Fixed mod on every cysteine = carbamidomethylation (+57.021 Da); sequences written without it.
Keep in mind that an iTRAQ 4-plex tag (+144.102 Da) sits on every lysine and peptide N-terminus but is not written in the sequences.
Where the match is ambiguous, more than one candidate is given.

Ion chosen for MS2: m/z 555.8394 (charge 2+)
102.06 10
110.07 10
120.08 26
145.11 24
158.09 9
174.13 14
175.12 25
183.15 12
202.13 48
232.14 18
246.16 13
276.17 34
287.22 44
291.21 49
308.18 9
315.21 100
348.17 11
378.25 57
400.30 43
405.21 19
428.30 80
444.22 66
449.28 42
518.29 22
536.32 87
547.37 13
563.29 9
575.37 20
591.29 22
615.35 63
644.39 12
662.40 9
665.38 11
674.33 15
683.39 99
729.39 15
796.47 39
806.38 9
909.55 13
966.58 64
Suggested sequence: GLLFSASK (prob. 99%)
Calculated monoisotopic mass: 1109.6688 Da
Precursor error: -4.1 ppm
Backbone bonds with an ion: 7 of 7
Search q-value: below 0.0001
Order not shown by the fragments: none
Assigned peaks: b_2 = 315.21; y_5 = 683.39; y_4 = 536.32; b_3 = 428.30; y_2 = 378.25; y_1 = 291.21; b_1 = 202.13; a_2 = 287.22; a_3 = 400.30; y_3 = 449.28; y_6 = 796.47; Imm-F = 120.08; cleaved tag = 145.11; b_4 = 575.37; a_1 = 174.13; y_7 = 909.55; a_4 = 547.37; b_5-H2O = 644.39; y_5-H2O = 665.38; b_5 = 662.40

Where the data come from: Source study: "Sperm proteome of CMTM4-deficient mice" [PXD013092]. Species: Mus musculus. Digestion was done with trypsin. The instrument used was Q Exactive.